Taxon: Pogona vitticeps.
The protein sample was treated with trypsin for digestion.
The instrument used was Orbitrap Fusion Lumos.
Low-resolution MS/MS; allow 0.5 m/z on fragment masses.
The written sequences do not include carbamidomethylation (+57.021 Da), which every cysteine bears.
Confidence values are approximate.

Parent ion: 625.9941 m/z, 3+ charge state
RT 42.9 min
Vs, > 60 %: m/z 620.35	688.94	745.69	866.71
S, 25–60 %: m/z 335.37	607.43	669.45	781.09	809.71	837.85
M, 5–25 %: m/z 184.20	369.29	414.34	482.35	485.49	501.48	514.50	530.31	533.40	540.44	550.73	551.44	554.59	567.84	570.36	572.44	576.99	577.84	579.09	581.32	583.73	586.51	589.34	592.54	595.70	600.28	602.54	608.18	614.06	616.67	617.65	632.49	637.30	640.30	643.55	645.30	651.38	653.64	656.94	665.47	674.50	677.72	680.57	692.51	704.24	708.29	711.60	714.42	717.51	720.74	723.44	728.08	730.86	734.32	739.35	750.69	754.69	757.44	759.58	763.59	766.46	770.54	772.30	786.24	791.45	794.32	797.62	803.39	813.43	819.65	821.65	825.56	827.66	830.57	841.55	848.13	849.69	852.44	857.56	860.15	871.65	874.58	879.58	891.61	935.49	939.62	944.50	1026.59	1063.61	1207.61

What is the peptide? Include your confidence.
GSGGGALYLRSSTPSAAAPR (99%)

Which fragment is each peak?
184.20  b(3)-H2O
335.37  y(7)++
369.29  b(6)-H2O
414.34  y(4)
482.35  b(7)-H2O
485.49  y(5)
550.73  y(11)++
572.44  y(6)
607.43  y(12)++ or y(19)+++
620.35  parent-H2O+++
669.45  y(7)
688.94  y(13)++
745.69  y(14)++
770.54  y(8)
781.09  y(15)++
803.39  b(18)++
809.71  y(16)++
837.85  y(17)++
857.56  y(9)
866.71  y(18)++
944.50  y(10)
1207.61  b(13)

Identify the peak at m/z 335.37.
The peak at m/z 335.37 is the ion y(7)++, which here means the last 7 residues (PSAAAPR), charge 2+.